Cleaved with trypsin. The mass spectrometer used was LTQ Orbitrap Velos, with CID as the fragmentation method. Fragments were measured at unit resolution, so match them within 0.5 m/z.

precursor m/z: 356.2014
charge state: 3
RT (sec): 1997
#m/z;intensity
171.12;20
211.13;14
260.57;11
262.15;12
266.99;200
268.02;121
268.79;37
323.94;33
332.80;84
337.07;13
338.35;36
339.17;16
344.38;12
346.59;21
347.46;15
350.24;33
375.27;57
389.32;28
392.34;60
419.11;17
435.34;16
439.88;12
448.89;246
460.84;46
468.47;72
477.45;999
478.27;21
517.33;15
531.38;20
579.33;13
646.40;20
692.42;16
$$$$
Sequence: LGIHDGVLDK [99%]
Mods: none | Molecular formula: C47H79N13O15 | Theoretical neutral mass: 1065.5819 Da | Cleavages seen: 7 of 9 | Neutral mass: 1065.582 Da
Annotated peaks:
m/z 477.45: y9++
m/z 448.89: y8++
m/z 468.47: y9-H2O++
m/z 392.34: y7++
m/z 375.27: y3
m/z 460.84: b9++
m/z 323.94: y6++
m/z 350.24: precursor-H2O+++
m/z 346.59: b7++
m/z 531.38: y5
m/z 646.40: y6
m/z 692.42: b7